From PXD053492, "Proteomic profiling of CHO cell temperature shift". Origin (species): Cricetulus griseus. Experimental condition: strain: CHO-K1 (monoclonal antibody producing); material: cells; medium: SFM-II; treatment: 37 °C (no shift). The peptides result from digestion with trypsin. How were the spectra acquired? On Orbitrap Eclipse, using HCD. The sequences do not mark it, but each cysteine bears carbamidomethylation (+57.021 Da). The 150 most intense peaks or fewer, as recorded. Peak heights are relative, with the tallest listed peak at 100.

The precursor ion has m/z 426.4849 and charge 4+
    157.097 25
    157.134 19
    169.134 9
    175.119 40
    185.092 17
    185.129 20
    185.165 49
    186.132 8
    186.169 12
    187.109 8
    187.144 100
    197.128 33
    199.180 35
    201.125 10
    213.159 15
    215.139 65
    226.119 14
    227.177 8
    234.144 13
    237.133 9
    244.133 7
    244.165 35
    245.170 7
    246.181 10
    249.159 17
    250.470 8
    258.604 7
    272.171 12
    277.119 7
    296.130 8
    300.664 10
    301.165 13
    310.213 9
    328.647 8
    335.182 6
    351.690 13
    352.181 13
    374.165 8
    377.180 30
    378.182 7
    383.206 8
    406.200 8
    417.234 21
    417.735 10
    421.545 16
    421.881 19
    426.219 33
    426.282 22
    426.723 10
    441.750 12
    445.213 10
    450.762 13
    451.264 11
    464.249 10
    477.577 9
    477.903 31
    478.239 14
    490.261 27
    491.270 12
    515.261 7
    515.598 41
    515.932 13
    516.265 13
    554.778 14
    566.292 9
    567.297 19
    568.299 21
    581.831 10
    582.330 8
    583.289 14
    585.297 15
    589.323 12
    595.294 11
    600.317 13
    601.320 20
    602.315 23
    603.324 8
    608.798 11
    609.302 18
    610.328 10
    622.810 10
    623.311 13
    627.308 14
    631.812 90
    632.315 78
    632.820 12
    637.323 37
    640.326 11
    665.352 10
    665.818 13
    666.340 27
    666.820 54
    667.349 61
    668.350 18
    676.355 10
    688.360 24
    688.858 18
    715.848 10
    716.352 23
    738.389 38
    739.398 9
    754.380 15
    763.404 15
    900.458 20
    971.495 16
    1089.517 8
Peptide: LTLLPGHAHSSVLSDR
Posterior probability: 99%
Elemental formula: C74H123N23O23
Mass error: -3.4 ppm
Residues whose order the peaks leave open: L1-T2, S14-D15
Fragment matches: y1 175.12 | a2 187.14 | b2-H2O 197.13 | b2 215.14 | b3-H2O 310.21 | y3 377.18 | y3 iso1 378.18 | y12+++ 421.55 | y12+++ iso1 421.88 | y4 490.26 | y10++ 554.78 | y11++ 583.29 | y5 589.32 | y12-H2O++ 622.81 | y12-NH3++ 623.31 | y12++ 631.81 | y12++ iso1 632.32 | y12++ iso2 632.82 | y6 676.36 | y13++ 688.36 | y13++ iso1 688.86 | y7 763.40 | y8 900.46 | y9 971.50